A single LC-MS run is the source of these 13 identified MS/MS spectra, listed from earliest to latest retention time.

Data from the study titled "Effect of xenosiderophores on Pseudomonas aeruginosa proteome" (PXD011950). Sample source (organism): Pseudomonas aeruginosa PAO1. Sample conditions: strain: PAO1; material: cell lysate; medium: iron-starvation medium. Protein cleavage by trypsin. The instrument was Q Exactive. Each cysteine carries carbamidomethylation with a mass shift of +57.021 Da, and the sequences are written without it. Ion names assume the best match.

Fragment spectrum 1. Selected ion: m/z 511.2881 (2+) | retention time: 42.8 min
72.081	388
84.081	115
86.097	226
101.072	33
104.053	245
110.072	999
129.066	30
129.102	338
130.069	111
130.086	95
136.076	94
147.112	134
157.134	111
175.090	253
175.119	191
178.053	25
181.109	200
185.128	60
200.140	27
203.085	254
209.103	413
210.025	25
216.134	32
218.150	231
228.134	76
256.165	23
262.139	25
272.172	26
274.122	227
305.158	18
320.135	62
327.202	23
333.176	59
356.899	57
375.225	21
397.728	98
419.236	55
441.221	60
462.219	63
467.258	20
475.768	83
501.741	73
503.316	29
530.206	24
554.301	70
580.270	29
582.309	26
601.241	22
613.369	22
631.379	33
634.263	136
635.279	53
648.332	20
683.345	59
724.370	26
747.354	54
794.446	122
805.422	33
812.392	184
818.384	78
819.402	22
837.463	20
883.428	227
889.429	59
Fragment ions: 147.112 = y1, 262.139 = y2, 375.225 = y3, 503.316 = y4, 631.379 = y5, 794.446 = y6, 397.728 = y6 2+, 475.768 = y8 2+, 129.066 = b2, 228.134 = b3, 129.102 = y1-H2O, 130.086 = y1-NH3, 613.369 = y5-H2O, 467.258 = y8-NH3 2+, 101.072 = a2, 200.140 = a3, 72.081 = immonium V, 84.081 = immonium K-NH3, 86.097 = immonium L/I, 136.076 = immonium Y
Proposed sequence: AGVYQKLDK
Match confidence: 99%
Other possibilities: none close
Chemical formula: C46H76N12O14
Monoisotopic mass: 1020.5604 Da
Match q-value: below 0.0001
Source protein: Putrescine-binding periplasmic protein SpuD (spuD, Q9I6J1)
Likely co-fragmented peptide: HAEELHER/2 at m/z 510.75, with 175.119 = y1, 209.103 = b2, 441.221 = y3, 554.301 = y4, 580.270 = b5, 683.345 = y5, 812.392 = y6, 883.428 = y7

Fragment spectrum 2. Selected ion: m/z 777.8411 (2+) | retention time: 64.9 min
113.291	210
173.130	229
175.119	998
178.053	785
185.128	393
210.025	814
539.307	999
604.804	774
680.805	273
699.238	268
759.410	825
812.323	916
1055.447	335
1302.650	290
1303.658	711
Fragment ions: 175.119 = y1, 699.238 = y5, 812.323 = y6, 1055.447 = y9, 185.128 = b2
Proposed sequence: IAEGEGSVLM(ox)CCGR
Match confidence: 90%
Other possibilities: none close
Chemical formula: C60H103N19O23S3
Monoisotopic mass: 1553.6636 Da
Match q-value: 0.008
Source protein: PvdL (pvdL, Q9I157)

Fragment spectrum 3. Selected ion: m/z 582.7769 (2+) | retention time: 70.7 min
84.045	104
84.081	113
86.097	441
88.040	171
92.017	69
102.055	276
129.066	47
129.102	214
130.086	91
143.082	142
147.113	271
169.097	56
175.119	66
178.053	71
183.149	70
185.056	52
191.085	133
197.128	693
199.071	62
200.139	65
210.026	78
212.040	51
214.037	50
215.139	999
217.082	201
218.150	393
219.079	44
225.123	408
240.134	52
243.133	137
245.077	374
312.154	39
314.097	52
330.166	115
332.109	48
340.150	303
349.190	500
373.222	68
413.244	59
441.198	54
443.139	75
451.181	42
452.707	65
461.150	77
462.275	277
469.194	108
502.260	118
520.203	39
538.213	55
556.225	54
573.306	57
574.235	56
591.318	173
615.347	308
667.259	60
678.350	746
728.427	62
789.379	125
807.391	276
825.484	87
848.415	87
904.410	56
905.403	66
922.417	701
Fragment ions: 147.113 = y1, 218.150 = y2, 349.190 = y3, 462.275 = y4, 591.318 = y5, 678.350 = y6, 807.391 = y7, 922.417 = y8, 243.133 = b2, 574.235 = b5, 129.102 = y1-H2O, 130.086 = y1-NH3, 200.139 = y2-H2O, 573.306 = y5-H2O, 789.379 = y7-H2O, 904.410 = y8-H2O, 452.707 = y8-H2O 2+, 225.123 = b2-H2O, 340.150 = b3-H2O, 469.194 = b4-H2O, 556.225 = b5-H2O, 102.055 = a1, 215.139 = a2, 330.166 = a3, 199.071 = int. ES-H2O, 217.082 = int. ES, 245.077 = int. DE, 314.097 = int. DES-H2O, 332.109 = int. DES, 461.150 = int. DESE, 84.045 = immonium E-H2O, 84.081 = immonium K-NH3, 86.097 = immonium L/I, 88.040 = immonium D
Proposed sequence: ELDESEIMAK
Match confidence: 99%
Other possibilities: none close
Chemical formula: C48H81N11O20S
Monoisotopic mass: 1163.5380 Da
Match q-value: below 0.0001
Source protein: Probable glutamine synthetase (spuI, Q9I6J5)
Likely co-fragmented peptide: SMTGTKTDTPILETPR/3 at m/z 583.30, with 175.119 = y1, 219.079 = b2, 373.222 = y3, 502.260 = y4, 615.347 = y5, 728.427 = y6, 825.484 = y7

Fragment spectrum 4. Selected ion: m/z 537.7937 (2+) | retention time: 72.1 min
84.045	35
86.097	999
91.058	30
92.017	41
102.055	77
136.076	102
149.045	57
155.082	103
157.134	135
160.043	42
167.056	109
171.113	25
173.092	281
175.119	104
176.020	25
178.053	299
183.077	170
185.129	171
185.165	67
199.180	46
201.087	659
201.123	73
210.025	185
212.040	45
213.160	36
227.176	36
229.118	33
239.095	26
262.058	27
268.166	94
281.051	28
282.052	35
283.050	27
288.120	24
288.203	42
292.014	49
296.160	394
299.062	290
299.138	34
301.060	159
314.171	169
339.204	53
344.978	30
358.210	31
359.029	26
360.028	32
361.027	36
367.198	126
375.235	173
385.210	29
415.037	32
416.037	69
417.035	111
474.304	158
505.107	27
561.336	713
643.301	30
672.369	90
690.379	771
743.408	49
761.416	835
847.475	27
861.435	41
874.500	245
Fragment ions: 175.119 = y1, 288.203 = y2, 375.235 = y3, 474.304 = y4, 561.336 = y5, 690.379 = y6, 761.416 = y7, 874.500 = y8, 201.087 = b2, 314.171 = b3, 385.210 = b4, 358.210 = y3-NH3, 672.369 = y6-H2O, 743.408 = y7-H2O, 183.077 = b2-H2O, 296.160 = b3-H2O, 367.198 = b4-H2O, 102.055 = a1, 173.092 = a2, 157.134 = int. AL-CO, 185.129 = int. AL, 201.123 = int. SL, 288.120 = int. AES, 84.045 = immonium E-H2O, 86.097 = immonium L/I
Proposed sequence: EALAESVSLR
Match confidence: 99%
Other possibilities: none close
Chemical formula: C45H79N13O17
Monoisotopic mass: 1073.5717 Da
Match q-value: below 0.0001
Source protein: PvdL (pvdL, Q9I157)

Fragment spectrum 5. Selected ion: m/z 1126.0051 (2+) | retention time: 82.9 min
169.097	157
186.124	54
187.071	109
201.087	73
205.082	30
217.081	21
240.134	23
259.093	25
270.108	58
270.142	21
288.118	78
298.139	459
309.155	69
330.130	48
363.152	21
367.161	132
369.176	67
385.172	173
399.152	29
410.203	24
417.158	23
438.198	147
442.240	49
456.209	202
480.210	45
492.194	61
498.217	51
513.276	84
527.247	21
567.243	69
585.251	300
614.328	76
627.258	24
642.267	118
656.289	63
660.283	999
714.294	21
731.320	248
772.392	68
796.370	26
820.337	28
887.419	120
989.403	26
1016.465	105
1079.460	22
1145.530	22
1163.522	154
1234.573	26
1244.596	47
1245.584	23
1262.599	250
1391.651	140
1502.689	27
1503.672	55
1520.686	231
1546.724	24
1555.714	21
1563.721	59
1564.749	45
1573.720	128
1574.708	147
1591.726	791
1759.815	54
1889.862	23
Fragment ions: 205.082 = y2, 363.152 = y4, 492.194 = y5, 660.283 = y7, 731.320 = y8, 989.403 = y10, 186.124 = b2, 442.240 = b5, 513.276 = b6, 614.328 = b7, 772.392 = b9, 887.419 = b10, 1016.465 = b11, 1163.522 = b12, 1262.599 = b13, 1391.651 = b14, 1520.686 = b15, 1591.726 = b16, 796.370 = b16 2+, 1759.815 = b18, 187.071 = y2-H2O, 642.267 = y7-H2O, 169.097 = b2-NH3, 1145.530 = b12-H2O, 1244.596 = b13-H2O, 1245.584 = b13-NH3, 1502.689 = b15-H2O, 1503.672 = b15-NH3, 1573.720 = b16-H2O, 1574.708 = b16-NH3, 1563.721 = a16, 201.087 = int. EA, 217.081 = int. ES, 240.134 = int. APA, 259.093 = int. EE, 270.108 = int. AES-H2O, 288.118 = int. AES, 298.139 = int. EAP, 330.130 = int. EEA, 369.176 = int. EAPA, 385.172 = int. PAES, 456.209 = int. PAESA, 585.251 = int. PAESAE
Proposed sequence: GKQGAATSADEFVEEAPAESAEG
Match confidence: 99%
Other possibilities: none close
Chemical formula: C93H143N25O40
Monoisotopic mass: 2249.9924 Da
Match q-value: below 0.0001
Source protein: Small ribosomal subunit protein uS2 (rpsB, O82850)

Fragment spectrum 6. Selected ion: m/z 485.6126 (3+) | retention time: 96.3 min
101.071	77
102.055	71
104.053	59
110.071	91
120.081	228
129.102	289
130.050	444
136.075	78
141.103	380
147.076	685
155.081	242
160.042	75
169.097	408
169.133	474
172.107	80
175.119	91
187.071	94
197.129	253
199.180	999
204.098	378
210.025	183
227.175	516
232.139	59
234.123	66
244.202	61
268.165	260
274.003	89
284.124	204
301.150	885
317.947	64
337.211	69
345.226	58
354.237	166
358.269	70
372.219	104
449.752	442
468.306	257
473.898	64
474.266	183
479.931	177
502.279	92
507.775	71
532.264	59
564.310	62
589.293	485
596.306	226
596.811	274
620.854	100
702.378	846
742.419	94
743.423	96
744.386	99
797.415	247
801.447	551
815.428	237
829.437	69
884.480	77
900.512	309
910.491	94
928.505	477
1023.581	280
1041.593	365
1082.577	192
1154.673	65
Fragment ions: 147.076 = y1, 204.098 = y2, 301.150 = y3, 227.175 = b2, 1041.593 = b9, 1154.673 = b10, 130.050 = y1-NH3, 187.071 = y2-NH3, 284.124 = y3-NH3, 1023.581 = b9-H2O, 199.180 = a2, 479.931 = precursor-NH3 3+, 268.165 = int. LPG, 101.071 = immonium Q, 102.055 = immonium E
Proposed sequence: IIVSEREITLPGQ
Match confidence: 90%
Other possibilities: none close
Chemical formula: C64H111N17O21
Monoisotopic mass: 1453.8140 Da
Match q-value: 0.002
Source protein: ATP-dependent Clp protease proteolytic subunit 2 (clpP2, Q9HYR9)

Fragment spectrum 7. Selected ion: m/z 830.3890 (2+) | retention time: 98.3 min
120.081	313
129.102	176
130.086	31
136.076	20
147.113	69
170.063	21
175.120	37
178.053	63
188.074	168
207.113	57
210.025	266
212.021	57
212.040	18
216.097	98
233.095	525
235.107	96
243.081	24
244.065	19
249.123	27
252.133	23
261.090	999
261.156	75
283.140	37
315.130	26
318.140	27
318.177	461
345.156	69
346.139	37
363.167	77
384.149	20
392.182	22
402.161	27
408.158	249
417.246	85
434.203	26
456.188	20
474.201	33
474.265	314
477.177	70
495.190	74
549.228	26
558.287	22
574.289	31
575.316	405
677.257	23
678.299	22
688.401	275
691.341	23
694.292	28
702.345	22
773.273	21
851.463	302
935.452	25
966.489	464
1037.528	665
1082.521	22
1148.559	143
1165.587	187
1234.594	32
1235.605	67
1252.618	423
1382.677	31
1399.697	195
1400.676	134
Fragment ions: 147.113 = y1, 261.156 = y2, 318.177 = y3, 417.246 = y4, 474.265 = y5, 575.316 = y6, 688.401 = y7, 851.463 = y8, 966.489 = y9, 1037.528 = y10, 1165.587 = y11, 1252.618 = y12, 1399.697 = y13, 261.090 = b2, 408.158 = b3, 495.190 = b4, 694.292 = b6, 129.102 = y1-H2O, 130.086 = y1-NH3, 558.287 = y6-NH3, 1148.559 = y11-NH3, 574.289 = y11-H2O 2+, 691.341 = y13-H2O 2+, 243.081 = b2-H2O, 477.177 = b4-H2O, 677.257 = b6-NH3, 233.095 = a2, 207.113 = int. FS-CO, 216.097 = int. SQ, 235.107 = int. FS, 315.130 = int. QAD, 345.156 = int. FSQ-H2O, 363.167 = int. FSQ, 392.182 = int. DYL, 402.161 = int. SQAD, 434.203 = int. FSQA, 120.081 = immonium F, 136.076 = immonium Y
Proposed sequence: MEFSQADYLTGVGNK
Match confidence: 99%
Other possibilities: none close
Chemical formula: C72H110N18O25S
Monoisotopic mass: 1658.7610 Da
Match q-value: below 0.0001
Source protein: Arginine N-succinyltransferase subunit beta (aruG, P80358)

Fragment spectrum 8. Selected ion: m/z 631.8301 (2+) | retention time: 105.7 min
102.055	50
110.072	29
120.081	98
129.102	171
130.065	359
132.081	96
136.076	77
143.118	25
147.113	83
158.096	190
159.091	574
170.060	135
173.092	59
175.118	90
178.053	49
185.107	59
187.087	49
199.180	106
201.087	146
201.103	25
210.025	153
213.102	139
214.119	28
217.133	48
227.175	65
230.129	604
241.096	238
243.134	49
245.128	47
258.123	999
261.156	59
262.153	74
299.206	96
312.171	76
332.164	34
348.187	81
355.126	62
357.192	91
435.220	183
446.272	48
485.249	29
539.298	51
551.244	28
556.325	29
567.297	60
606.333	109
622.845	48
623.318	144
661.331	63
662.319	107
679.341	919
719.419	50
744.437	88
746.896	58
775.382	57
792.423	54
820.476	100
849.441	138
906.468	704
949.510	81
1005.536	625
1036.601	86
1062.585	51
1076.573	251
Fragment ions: 147.113 = y1, 261.156 = y2, 348.187 = y3, 435.220 = y4, 679.341 = y6, 792.423 = y7, 849.441 = y8, 906.468 = y9, 1005.536 = y10, 1076.573 = y11, 258.123 = b2, 357.192 = b3, 129.102 = y1-H2O, 661.331 = y6-H2O, 662.319 = y6-NH3, 230.129 = a2, 623.318 = precursor-NH3 2+, 214.119 = int. VGG, 217.133 = int. PF-CO, 245.128 = int. PF, 120.081 = immonium F, 159.091 = immonium W
Proposed sequence: WAVGGLPFSSNK
Match confidence: 99%
Other possibilities: none close
Chemical formula: C59H87N15O16
Monoisotopic mass: 1261.6455 Da
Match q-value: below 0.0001
Source protein: Acyl-CoA thioesterase II (PA2871, Q9HZX5)

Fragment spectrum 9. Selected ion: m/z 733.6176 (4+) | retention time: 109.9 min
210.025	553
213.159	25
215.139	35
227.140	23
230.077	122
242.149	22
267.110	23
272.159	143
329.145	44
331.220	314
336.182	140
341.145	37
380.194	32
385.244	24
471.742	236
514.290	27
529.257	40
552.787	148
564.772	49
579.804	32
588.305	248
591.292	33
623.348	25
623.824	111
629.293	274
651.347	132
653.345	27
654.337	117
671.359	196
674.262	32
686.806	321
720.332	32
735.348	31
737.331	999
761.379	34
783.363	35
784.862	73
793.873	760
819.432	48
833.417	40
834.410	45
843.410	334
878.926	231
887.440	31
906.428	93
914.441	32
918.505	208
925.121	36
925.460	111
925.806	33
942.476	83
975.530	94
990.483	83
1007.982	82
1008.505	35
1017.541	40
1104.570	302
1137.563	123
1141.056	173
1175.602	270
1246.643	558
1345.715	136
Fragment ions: 331.220 = y2, 671.359 = y6, 336.182 = y6 2+, 942.476 = y9, 471.742 = y9 2+, 529.257 = y10 2+, 564.772 = y11 2+, 629.293 = y12 2+, 686.806 = y13 2+, 737.331 = y14 2+, 793.873 = y15 2+, 843.410 = y16 2+, 878.926 = y17 2+, 914.441 = y18 2+, 1141.056 = y23 2+, 887.440 = y26 3+, 925.121 = y27 3+, 272.159 = b3, 385.244 = b4, 514.290 = b5, 651.347 = b6, 819.432 = b8, 918.505 = b9, 975.530 = b10, 1104.570 = b11, 552.787 = b11 2+, 1175.602 = b12, 588.305 = b12 2+, 1246.643 = b13, 623.824 = b13 2+, 1345.715 = b14, 653.345 = y6-H2O, 654.337 = y6-NH3, 783.363 = y7-NH3, 925.460 = y9-NH3, 784.862 = y15-H2O 2+, 834.410 = y16-H2O 2+, 623.348 = a6, 213.159 = int. VL, 215.139 = int. LT, 242.149 = int. AAV, 267.110 = int. EH, 329.145 = int. GEAA, 341.145 = int. PGAD, 380.194 = int. LEH
Proposed sequence: SALLEHPAVGEAAVLTDEADAAEPGADRR
Match confidence: 99%
Other possibilities: none close
Chemical formula: C123H199N37O46
Monoisotopic mass: 2930.4370 Da
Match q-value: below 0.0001
Source protein: AMB antimetabolite synthetase AmbE (ambE, Q9I1H3)

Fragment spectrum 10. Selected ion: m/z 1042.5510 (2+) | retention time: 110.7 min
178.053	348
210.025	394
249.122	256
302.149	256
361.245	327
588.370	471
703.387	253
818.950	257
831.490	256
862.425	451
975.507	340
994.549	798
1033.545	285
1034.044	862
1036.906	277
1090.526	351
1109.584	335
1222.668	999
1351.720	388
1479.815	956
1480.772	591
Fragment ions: 361.245 = y3, 588.370 = y5, 703.387 = y6, 831.490 = y7, 994.549 = y8, 1109.584 = y9, 1222.668 = y10, 1351.720 = y11, 1479.815 = y12, 249.122 = b2, 862.425 = b8, 975.507 = b9, 1090.526 = b10, 302.149 = b3-H2O, 1033.545 = precursor-H2O 2+, 1034.044 = precursor-NH3 2+
Proposed sequence: FTAEGVKEIDYKDLNTLK
Match confidence: 99%
Other possibilities: none close
Chemical formula: C94H150N22O31
Monoisotopic mass: 2083.0837 Da
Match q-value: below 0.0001
Source protein: Small ribosomal subunit protein bS18 (rpsR, Q9HUN0)

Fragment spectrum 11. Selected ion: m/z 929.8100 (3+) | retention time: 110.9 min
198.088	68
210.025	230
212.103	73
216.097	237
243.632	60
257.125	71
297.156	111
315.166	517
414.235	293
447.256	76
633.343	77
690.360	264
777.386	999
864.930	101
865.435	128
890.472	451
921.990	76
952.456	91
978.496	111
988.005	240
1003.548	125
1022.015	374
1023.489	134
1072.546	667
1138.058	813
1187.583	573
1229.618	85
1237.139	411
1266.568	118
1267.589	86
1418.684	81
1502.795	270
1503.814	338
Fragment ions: 864.930 = y16 2+, 978.496 = y18 2+, 1022.015 = y19 2+, 1072.546 = y20 2+, 1138.058 = y21 2+, 1187.583 = y22 2+, 1237.139 = y23 2+, 216.097 = b2, 315.166 = b3, 414.235 = b4, 198.088 = b2-H2O, 297.156 = b3-H2O, 865.435 = y16 2+ isotope
Proposed sequence: NTVVVMTSNLGSAQIQELAGDREAQR
Match confidence: 90%
Other possibilities: none close
Chemical formula: C114H195N37O42S
Monoisotopic mass: 2786.3981 Da
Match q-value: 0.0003
Source protein: Chaperone protein ClpB (clpB, Q9HVN5)

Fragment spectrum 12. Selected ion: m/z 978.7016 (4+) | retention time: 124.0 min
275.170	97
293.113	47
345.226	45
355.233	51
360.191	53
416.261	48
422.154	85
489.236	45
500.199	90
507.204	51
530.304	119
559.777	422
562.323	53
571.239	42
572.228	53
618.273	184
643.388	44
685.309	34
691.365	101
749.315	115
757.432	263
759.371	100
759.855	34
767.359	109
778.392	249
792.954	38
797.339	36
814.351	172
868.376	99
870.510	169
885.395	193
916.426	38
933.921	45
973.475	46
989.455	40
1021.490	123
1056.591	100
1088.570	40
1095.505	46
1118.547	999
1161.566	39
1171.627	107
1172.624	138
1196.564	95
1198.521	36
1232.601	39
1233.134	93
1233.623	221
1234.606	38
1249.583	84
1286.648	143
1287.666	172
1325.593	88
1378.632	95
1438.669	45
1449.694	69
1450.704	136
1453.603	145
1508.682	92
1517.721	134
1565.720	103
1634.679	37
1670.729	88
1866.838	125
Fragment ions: 275.170 = y3, 562.323 = y6, 691.365 = y7, 778.392 = y8, 1021.490 = y10, 1118.547 = y11, 559.777 = y11 2+, 1249.583 = y12, 1378.632 = y13, 1670.729 = y15, 1866.838 = y17, 933.921 = y17 2+, 572.228 = b6, 685.309 = b7, 814.351 = b8, 885.395 = b9, 1198.521 = b12, 1634.679 = b16, 989.455 = y18-NH3 2+, 797.339 = b8-NH3, 868.376 = b9-NH3, 1453.603 = b15-H2O, 293.113 = int. YE, 360.191 = int. PVY, 422.154 = int. YEE, 489.236 = int. PVYE, 500.199 = int. PTDAD, 618.273 = int. PVYEE, 749.315 = int. PVYEEM
Proposed sequence: NADGDVLEAPTDADSYIGLQPVYEEMPGWSESTVGAK
Match confidence: 90%
Other possibilities: none close
Chemical formula: C170H255N41O63S
Monoisotopic mass: 3910.7731 Da
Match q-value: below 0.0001
Source protein: Adenylosuccinate synthetase (purA, Q9HUM6)

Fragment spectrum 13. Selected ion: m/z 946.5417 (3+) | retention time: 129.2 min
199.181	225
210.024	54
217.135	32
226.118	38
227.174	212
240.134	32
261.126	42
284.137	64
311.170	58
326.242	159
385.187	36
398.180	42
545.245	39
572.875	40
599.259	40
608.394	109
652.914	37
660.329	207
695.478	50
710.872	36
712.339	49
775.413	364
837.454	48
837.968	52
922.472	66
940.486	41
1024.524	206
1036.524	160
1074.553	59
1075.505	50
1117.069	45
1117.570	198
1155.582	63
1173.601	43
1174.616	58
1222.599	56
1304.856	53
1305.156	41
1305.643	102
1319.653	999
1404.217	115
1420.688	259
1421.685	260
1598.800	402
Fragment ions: 775.413 = y7, 922.472 = y8, 1036.524 = y9, 1222.599 = y10, 1319.653 = y11, 660.329 = y11 2+, 1420.688 = y12, 227.174 = b2, 326.242 = b3, 695.478 = b6, 652.914 = b13 2+, 572.875 = b11-H2O 2+, 608.394 = b12-H2O 2+, 199.181 = a2, 226.118 = int. QP, 284.137 = int. PW, 385.187 = int. TPW, 398.180 = int. PWN, 545.245 = int. PWNF, 1421.685 = y12 isotope
Proposed sequence: IIVIKQPIGVTAAITPWNFPSAMITR
Match confidence: 90%
Other possibilities: none close
Chemical formula: C133H217N33O33S
Monoisotopic mass: 2836.6037 Da
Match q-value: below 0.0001
Source protein: Glutarate-semialdehyde dehydrogenase (davD, Q9I6M5)